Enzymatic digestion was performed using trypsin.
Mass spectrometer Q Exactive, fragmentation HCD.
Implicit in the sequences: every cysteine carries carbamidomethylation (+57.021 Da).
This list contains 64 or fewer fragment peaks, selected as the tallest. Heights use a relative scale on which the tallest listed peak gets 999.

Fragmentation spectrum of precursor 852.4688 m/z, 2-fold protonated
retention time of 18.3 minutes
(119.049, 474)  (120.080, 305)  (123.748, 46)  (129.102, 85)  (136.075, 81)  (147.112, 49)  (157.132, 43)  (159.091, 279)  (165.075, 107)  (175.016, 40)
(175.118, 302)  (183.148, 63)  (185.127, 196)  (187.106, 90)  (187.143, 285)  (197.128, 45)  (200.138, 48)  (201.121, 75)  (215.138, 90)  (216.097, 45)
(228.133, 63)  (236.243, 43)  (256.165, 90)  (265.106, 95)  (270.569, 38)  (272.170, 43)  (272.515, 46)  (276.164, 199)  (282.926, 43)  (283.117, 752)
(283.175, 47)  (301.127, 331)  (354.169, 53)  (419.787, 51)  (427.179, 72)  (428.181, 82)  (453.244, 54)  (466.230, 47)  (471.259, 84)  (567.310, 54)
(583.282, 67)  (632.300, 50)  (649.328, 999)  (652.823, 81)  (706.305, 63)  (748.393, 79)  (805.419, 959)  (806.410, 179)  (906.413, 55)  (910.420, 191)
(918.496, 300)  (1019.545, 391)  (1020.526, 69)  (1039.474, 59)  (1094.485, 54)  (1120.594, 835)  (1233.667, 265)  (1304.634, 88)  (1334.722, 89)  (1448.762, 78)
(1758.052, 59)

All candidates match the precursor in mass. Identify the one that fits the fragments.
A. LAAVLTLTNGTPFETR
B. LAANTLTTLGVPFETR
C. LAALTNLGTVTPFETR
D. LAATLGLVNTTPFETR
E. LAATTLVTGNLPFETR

Choose B, LAANTLTTLGVPFETR.

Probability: 99%
Peak identities: 175.118 y1, 276.164 y2, 649.328 y5, 748.393 y6, 805.419 y7, 918.496 y8, 1019.545 y9, 1120.594 y10, 1233.667 y11, 1334.722 y12, 1448.762 y13, 185.127 b2, 256.165 b3, 471.259 b5, 632.300 y5-NH3, 453.244 b5-H2O, 567.310 b6-NH3, 157.132 a2, 187.143 internal TL-CO, 197.128 internal VP, 215.138 internal TL, 216.097 internal NT, 120.080 immonium F